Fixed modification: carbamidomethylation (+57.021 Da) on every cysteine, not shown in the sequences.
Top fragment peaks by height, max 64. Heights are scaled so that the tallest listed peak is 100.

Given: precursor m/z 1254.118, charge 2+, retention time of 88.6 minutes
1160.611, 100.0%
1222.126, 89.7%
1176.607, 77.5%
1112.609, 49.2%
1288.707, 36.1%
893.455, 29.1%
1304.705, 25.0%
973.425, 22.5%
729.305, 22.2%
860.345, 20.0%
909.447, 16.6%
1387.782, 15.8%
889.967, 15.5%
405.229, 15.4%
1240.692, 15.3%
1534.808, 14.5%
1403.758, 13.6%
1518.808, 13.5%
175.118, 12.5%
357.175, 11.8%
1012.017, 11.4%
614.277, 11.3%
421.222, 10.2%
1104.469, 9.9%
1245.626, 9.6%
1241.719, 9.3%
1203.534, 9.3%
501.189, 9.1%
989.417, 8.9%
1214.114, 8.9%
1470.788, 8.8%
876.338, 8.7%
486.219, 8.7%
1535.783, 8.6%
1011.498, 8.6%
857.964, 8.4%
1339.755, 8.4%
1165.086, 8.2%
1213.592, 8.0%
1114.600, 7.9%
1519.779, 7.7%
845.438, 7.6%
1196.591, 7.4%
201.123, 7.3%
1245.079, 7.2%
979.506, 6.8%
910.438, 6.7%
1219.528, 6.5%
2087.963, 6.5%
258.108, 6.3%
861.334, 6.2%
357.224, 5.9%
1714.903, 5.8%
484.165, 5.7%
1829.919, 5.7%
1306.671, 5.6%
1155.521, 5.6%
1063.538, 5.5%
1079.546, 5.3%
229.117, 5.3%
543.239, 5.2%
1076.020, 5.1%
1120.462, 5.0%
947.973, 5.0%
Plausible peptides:
* DIQEGADMLMVKPGLPYLDM[Oxidation]VR | 0.50
* DIQEGADM[Oxidation]LMVKPGLPYLDMVR | 0.25
* DIQEGADMLM[Oxidation]VKPGLPYLDMVR | 0.20
Source protein: Delta-aminolevulinic acid dehydratase (Alad, P10518); Location: 241-262; Protein's organism: Mus musculus; Observed mass: 2506.221 Da
Assigned peaks under the best match:
- y1, 175.118
- a2, 201.123
- b2, 229.117
- EGA internal, 258.108
- b3, 357.175
- y3-CH4SO, 357.224
- y3, 421.222
- b4, 486.219
- b5, 543.239
- b6, 614.277
- b7, 729.305
- b8, 860.345
- y15++, 889.967
- y7, 909.447
- b9, 973.425
- y19++, 1076.020
- y9, 1079.546
- b10, 1104.469
- y10-CH4SO, 1112.609
- y10, 1176.607
- y21++, 1196.591
- b11, 1203.534
- y11-CH4SO, 1240.692
- y11, 1304.705
- y12, 1403.758
- y13, 1534.808

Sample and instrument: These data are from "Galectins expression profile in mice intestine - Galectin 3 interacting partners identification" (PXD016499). The sample under study is from Mus musculus. The sample: strain: C57BL/6; material: jejunum enterocytes. The proteins underwent trypsin digestion. The technique used to fragment the peptides was HCD.